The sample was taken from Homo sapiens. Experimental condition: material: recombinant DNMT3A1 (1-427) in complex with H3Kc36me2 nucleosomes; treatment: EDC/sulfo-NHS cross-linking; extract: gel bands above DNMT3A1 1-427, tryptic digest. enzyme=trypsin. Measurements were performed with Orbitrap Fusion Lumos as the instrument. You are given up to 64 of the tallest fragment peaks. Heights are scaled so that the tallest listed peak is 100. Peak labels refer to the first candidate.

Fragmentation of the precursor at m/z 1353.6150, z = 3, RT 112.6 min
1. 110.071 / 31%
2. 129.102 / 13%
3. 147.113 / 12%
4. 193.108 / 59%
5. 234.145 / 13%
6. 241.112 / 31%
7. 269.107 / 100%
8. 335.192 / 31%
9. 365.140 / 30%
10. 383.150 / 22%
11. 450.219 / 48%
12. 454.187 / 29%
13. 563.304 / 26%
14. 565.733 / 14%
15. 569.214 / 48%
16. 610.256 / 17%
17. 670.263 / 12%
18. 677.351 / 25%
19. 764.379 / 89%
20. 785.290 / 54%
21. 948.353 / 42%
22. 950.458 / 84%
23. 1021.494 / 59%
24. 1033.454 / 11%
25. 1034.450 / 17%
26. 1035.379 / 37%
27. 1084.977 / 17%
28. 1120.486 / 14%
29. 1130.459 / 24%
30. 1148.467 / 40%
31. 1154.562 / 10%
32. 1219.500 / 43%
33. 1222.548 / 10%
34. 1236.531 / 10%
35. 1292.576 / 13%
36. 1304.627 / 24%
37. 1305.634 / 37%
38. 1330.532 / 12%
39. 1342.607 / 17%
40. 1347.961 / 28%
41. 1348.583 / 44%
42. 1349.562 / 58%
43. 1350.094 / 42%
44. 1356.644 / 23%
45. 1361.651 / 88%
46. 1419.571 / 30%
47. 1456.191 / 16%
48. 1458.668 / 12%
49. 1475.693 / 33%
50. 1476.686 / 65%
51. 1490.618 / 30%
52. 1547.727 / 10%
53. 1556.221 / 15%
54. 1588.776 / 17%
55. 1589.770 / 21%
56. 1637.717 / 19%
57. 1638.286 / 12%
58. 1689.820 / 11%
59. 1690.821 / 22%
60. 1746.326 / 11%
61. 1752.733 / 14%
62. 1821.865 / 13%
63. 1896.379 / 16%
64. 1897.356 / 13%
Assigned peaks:
y1 147.11
y2 234.15
y3 335.19
y4 450.22
y5 563.30
y6 677.35
y7 764.38
y8 950.46
y9 1021.49
y11 1304.63
y12 1361.65
y13 1475.69
y14 1588.78
y15 1689.82
y27^2+ 1456.19
b2 269.11
b3 383.15
b4 454.19
b5 569.21
b6 670.26
b7 785.29
b8 948.35
b9 1035.38
b10 1148.47
b11 1219.50
b11^2+ 610.26
b14 1490.62
b24^2+ 1292.58
y1-H2O 129.10
y13-NH3 1458.67
y29-NH3^2+ 1547.73
b3-H2O 365.14
b10-H2O 1130.46
b10-H2O^2+ 565.73
b12-H2O 1330.53
a2 241.11
imm H 110.07
y11 iso1 1305.63
y14 iso1 1589.77
y15 iso1 1690.82
Top candidate: HMNADTDYSIAEAAFN[Deamidated]KGETAMTINGPWAWSNIDTSK
Certainty: tentative
Not ruled out: HMNADTDYSIAEAAFNKGETAMTIN[Deamidated]GPWAWSNIDTSK (doubtful); HMNADTDYSIAEAAFNKGETAMTINGPWAWSNIDTSK isolated at M+1 (doubtful)